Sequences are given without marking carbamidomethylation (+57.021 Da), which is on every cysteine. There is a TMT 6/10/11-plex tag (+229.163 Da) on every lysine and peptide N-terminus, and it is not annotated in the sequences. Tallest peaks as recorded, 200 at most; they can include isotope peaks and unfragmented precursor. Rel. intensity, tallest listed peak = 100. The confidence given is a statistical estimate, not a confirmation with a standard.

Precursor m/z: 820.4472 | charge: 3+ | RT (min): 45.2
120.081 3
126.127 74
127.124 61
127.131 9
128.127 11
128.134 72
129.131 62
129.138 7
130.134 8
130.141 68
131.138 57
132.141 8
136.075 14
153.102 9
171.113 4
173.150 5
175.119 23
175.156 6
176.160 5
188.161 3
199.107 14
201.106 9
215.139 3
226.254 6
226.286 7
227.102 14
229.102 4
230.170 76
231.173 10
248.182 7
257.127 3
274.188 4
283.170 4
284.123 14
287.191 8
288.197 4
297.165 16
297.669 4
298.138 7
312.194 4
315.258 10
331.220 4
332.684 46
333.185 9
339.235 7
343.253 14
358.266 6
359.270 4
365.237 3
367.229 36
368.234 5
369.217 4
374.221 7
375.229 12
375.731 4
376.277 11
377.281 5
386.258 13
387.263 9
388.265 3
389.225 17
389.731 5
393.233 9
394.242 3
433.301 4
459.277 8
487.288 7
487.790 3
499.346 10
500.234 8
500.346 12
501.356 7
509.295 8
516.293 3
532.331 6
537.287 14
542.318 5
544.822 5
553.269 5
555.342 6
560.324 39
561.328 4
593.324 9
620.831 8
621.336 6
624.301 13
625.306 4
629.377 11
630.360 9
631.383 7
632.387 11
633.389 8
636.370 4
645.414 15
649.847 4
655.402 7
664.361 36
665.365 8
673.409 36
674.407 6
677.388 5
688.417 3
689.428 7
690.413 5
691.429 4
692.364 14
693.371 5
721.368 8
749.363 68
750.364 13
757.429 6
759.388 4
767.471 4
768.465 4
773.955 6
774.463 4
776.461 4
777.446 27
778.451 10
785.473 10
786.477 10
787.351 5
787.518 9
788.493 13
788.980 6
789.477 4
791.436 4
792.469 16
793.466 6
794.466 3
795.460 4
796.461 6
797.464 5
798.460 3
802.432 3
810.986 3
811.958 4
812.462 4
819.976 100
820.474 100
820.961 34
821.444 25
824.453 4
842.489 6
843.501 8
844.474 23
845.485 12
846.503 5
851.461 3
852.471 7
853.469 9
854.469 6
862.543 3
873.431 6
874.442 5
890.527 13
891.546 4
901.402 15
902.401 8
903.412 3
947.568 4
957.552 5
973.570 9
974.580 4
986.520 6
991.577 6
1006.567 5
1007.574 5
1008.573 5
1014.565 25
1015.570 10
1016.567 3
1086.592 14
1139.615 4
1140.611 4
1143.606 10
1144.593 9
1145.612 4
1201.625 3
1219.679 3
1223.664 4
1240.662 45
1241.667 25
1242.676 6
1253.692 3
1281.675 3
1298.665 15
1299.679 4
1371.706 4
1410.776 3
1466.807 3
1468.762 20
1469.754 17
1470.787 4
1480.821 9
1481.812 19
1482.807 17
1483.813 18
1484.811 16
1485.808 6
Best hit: HPEAILTPMPEGLSQQQVVR - 0.99
PTMs: only the fixed ones
Theoretical neutral mass: 2458.3205 Da
Precursor error: -0.3 ppm
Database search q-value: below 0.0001
From protein: Rho guanine nucleotide exchange factor 10 (ARHGEF10, O15013)
Protein positions: 403-422
Observed mass: 2458.320 Da
Fragment annotation: 230.170 = intact tag, 126.127 = reporter ion, 128.134 = reporter ion, 130.141 = reporter ion, 129.131 = reporter ion, 127.124 = reporter ion, 131.138 = reporter ion, 332.684 = b4++, 1240.662 = y11, 664.361 = b4, 367.229 = b1, 777.446 = b5, 1241.667 = y11 iso1, 1014.565 = y9, 175.119 = y1, 844.474 = y7, 1468.762 = y13, 389.225 = b5++, 1469.754 = y13 iso1, 297.165 = b3++, 284.123 = internal PEG, 890.527 = b6, 128.127 = reporter ion, 629.377 = y5, 1143.606 = y10, 231.173 = intact tag iso1, 1015.570 = y9 iso1, 778.451 = b5 iso1, 333.185 = b4++ iso1, 593.324 = b3, 973.570 = b7-H2O, 127.131 = reporter ion, 665.365 = b4 iso1, 130.134 = reporter ion, 132.141 = reporter ion iso1, 620.831 = y11++, 339.235 = a1, 487.288 = b7-H2O++, 298.138 = internal PEA, 129.138 = reporter ion, 757.429 = y6, 991.577 = b7, 621.336 = y11++ iso1, 1242.676 = y11 iso2, 368.234 = b1 iso1, 957.552 = y8, 544.822 = b8++, 297.669 = b3++ iso1, 974.580 = b7-H2O iso1, 636.370 = a4, 312.194 = internal LTP, 274.188 = y2, 1371.706 = y12, 487.790 = b7-H2O++ iso1, 1219.679 = b9, 1016.567 = y9 iso2

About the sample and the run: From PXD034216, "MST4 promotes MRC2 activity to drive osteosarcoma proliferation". Species of origin: Homo sapiens. Experimental condition: strain: SaOS-2; material: osteosarcoma cells; tmt mix: MST4 overexpression and empty vector control, three replicates each. Digestion of the proteins employed trypsin. The peptide ions were fragmented by HCD; the mass spectrometer was Orbitrap Fusion.